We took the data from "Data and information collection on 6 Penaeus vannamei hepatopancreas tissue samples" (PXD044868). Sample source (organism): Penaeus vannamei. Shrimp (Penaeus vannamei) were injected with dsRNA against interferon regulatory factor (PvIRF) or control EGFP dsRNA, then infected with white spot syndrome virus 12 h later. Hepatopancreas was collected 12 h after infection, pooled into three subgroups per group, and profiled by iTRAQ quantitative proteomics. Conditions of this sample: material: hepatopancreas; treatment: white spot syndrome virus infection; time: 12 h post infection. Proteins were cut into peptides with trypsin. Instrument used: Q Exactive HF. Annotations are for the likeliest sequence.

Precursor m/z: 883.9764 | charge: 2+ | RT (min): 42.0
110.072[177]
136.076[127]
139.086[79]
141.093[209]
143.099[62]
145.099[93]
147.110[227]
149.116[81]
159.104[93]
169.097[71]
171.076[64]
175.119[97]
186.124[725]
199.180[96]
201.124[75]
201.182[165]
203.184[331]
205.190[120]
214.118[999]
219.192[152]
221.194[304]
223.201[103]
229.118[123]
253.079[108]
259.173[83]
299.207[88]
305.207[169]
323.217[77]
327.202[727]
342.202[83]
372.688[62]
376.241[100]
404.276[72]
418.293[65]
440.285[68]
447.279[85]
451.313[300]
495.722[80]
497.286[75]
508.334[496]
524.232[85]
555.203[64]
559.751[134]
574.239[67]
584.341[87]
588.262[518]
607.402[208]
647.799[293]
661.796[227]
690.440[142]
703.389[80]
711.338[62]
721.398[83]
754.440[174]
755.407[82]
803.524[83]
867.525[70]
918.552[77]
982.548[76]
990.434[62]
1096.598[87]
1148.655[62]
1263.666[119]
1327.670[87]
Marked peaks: y1 (451.313), y2 (508.334), y3 (607.402), y4 (754.440), y5 (867.525), y6 (982.548), y9 (1327.670), b2 (214.118), b3 (327.202), b4 (440.285), y4-CH4SO (690.440), y5-CH4SO (803.524), y6-CH4SO (918.552), y9-CH4SO (1263.666), a2 (186.124), a3 (299.207), int LID (342.202)
Rank 1: NVLIDTEDIM[+15.9949]VGK[+304.2054] 99%
Mods: oxidation on M10 and an iTRAQ 8-plex tag on K13 | Calculated mass: 1765.9439 Da | Error: -3.2 ppm | Bonds covered: 9 of 12 | Organism: Penaeus vannamei | Order not fixed by the main ion series: N1-V2, D5-E7